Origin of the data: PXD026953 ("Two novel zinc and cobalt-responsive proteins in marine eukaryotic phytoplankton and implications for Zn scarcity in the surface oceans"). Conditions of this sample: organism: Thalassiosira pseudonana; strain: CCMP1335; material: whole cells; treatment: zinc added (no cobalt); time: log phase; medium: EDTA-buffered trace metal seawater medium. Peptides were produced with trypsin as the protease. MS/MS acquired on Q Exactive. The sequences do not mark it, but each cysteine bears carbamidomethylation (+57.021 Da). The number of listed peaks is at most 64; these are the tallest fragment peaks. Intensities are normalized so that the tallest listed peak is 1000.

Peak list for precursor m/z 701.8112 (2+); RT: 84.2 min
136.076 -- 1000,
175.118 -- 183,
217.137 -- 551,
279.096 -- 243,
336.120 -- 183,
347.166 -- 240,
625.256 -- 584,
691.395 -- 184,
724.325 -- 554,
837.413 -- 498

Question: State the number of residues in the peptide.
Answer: The peptide is 12 residues long.

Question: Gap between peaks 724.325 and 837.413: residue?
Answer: gap=113.088; residue=leucine or isoleucine (L/I); residue mass=113.084

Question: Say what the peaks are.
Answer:
175.118,y1 +R
347.166,y3 +GD
625.256,y5 +YD
724.325,y6 +V
837.413,y7 +I
279.096,b2 +YD
336.120,b3 +G
136.076,immonium Y

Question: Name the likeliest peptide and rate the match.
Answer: YDGTEIVYDGDR
P(correct): 0.99

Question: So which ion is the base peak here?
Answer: m/z 136.076 corresponds to immonium Y, i.e. the immonium ion of tyrosine.

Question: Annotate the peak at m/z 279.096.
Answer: m/z 279.096 = b2; the first 2 residues (YD), charge 1+.